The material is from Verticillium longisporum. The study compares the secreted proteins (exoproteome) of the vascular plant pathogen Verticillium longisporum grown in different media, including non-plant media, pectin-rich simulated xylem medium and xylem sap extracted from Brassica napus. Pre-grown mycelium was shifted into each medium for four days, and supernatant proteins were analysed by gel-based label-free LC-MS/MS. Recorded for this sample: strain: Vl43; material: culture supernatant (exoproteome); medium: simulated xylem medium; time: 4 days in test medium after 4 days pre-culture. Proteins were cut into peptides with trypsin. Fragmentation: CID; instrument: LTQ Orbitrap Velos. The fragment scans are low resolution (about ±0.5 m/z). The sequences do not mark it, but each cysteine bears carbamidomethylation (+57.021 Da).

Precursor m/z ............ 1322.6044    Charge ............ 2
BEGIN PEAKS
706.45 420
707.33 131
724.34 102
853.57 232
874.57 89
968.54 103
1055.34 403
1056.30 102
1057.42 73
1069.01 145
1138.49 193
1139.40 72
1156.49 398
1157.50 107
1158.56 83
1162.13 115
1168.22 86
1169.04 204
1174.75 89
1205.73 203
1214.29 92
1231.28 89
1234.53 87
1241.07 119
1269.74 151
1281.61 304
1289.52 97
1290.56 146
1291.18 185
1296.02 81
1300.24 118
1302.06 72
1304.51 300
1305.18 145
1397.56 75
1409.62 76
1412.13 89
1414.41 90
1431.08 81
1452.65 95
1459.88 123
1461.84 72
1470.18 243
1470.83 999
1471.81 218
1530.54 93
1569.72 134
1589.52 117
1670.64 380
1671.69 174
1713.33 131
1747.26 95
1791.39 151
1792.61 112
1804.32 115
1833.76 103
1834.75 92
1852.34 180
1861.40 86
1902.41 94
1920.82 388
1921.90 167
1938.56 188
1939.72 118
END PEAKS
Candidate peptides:
1) M(ox)SSWTN(deam)SYTVGSSALSDFPMAIFK, 90%
Modifications: oxidation on M1 and deamidation on N6
Elemental formula: C118H174N26O39S2
Theoretical neutral mass: 2643.1873 Da
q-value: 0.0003
Stretches of unproven order: M1-S2, T5-N6, S12-L15, P19-K24
Assignments: 706.45 = y6+, 707.33 = y6+ isotope, 724.34 = b6+, 853.57 = y7+, 968.54 = y8+, 1055.34 = y9+, 1056.30 = y9+ isotope, 1069.01 = y20++, 1156.49 = b10-H2O+, 1162.13 = y21++, 1205.73 = y22++, 1214.29 = b11-NH3+, 1231.28 = b11+, 1452.65 = y14-H2O+, 1470.83 = y14+, 1471.81 = y14+ isotope, 1569.72 = y15+, 1589.52 = b15+, 1670.64 = y16+, 1671.69 = y16+ isotope, 1833.76 = y17+, 1834.75 = y17+ isotope, 1920.82 = y18+, 1921.90 = y18+ isotope, 1938.56 = b18+, 1939.72 = b18+ isotope